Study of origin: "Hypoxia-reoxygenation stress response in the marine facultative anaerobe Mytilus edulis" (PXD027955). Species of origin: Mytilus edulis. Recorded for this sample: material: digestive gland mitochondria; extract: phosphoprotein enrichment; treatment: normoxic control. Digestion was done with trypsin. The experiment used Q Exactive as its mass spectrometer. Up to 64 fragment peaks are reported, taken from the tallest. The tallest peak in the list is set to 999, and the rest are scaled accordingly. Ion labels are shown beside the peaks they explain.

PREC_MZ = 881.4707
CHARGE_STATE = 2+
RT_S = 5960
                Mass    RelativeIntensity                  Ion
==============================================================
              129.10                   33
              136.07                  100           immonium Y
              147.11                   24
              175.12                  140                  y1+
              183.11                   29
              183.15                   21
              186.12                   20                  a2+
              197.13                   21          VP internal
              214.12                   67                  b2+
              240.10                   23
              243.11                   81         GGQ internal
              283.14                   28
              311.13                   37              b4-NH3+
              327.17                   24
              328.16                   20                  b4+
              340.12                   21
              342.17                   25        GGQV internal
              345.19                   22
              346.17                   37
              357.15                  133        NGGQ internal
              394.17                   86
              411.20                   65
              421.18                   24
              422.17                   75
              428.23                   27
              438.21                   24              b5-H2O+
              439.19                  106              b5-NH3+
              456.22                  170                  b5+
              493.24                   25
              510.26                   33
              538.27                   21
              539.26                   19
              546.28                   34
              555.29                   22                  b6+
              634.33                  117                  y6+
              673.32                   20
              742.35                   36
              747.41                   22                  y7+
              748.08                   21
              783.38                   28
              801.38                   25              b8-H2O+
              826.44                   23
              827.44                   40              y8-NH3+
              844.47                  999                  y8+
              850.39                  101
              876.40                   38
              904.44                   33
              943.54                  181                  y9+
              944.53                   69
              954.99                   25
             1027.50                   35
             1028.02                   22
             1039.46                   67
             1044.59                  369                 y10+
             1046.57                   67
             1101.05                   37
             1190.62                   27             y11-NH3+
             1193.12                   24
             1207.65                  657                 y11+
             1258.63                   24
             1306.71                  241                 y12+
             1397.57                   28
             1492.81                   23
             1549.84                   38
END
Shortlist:
1. VNGGQVYTVPLGGMLTR - 0.99
PTMs: none
Chemical formula: C77H128N22O23S
Monoisotopic mass: 1760.9243 Da
Error: +1.4 ppm
Matched intensity: 72%
Bond coverage: 10 of 16
Precursor neutral mass: 1760.927 Da
Order not fixed by the main ion series: V1-N2, G12-T16